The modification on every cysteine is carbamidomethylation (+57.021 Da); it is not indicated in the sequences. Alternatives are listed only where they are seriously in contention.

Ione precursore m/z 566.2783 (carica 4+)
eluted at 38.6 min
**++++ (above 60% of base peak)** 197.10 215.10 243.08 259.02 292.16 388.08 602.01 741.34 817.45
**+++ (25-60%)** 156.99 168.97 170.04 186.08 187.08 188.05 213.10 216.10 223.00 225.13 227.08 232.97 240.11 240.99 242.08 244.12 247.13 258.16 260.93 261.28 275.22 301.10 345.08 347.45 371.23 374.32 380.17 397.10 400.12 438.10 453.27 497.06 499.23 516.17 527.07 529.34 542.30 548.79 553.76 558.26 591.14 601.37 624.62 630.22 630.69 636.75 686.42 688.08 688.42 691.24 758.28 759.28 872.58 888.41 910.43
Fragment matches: 215.10: a3 | 243.08: b3 | 275.22: y2 | 438.10: y3 | 558.26: y9 2+ | 601.37: y4 | 688.08: b12 2+ | 688.42: y5 | 817.45: y6 | 888.41: y7
Best match: GGQLEEEEKFLNAESYYKK
Confidence in the match: almost certain
Chemical formula: C101H152N24O35
Monoisotopic mass: 2261.0852 Da
Precursor mass error: -0.5 ppm
Cleavages seen: 8 of 18
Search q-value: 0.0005
Species: Homo sapiens
Observed mass: 2261.084 Da
Order not fixed by the main ion series: G1-Q3, L4-F10, L11-N12

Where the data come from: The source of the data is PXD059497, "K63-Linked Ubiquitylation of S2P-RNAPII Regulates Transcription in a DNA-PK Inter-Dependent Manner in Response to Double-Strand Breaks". Species sampled: Homo sapiens. Sample conditions: strain: U2OS; material: cell lysate immunoprecipitate; treatment: neocarzinostatin; time: 2 h; antibody: S2P-RNAPII; extract: immunoprecipitation, on-bead digestion. Proteins were proteolysed with trypsin. The instrument in this experiment was Orbitrap Fusion Lumos; ions were fragmented by HCD. Fragments were measured at unit resolution, so match them within 0.5 m/z.